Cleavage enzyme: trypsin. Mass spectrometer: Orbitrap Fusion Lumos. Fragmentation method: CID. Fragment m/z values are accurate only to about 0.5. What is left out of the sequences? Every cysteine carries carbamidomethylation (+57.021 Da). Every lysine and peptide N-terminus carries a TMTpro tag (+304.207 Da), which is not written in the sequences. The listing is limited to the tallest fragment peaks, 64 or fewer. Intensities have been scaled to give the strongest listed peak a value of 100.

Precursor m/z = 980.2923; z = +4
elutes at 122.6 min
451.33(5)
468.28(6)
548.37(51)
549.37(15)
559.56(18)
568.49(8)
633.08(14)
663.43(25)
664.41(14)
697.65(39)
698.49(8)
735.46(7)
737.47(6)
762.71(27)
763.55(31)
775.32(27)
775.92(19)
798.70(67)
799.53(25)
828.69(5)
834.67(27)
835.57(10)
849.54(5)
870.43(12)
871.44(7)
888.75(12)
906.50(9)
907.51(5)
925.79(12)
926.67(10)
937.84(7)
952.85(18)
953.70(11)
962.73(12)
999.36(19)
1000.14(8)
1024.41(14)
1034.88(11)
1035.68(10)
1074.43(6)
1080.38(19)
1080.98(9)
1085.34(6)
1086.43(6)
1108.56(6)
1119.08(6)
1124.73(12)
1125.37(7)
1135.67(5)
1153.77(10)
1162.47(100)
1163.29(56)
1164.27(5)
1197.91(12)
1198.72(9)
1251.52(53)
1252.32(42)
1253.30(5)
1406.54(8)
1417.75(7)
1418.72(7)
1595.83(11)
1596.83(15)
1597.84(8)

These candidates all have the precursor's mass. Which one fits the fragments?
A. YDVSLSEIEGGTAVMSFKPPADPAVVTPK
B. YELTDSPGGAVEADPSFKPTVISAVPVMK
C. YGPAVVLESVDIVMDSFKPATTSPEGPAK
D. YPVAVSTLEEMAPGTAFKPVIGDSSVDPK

Final answer: D, YPVAVSTLEEMAPGTAFKPVIGDSSVDPK.

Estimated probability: 99%
Explained peaks:
1162.47	y17++
798.70	b12++ or y18+++
1251.52	b18++
548.37	y2
697.65	b10++
775.32	y17+++
834.67	b5
663.43	y3
999.36	y13++
549.37	y2 isotope
633.08	b9++
1197.91	y18++
925.79	y12++ or b15++
1034.88	y14++ or b17++
1595.83	b12
835.57	b5 isotope
568.49	b8++
1417.75	y11
1418.72	y11 isotope
735.46	b4
1108.56	y8
1085.34	y15++
468.28	b1
1135.67	b8
451.33	y1
849.54	y5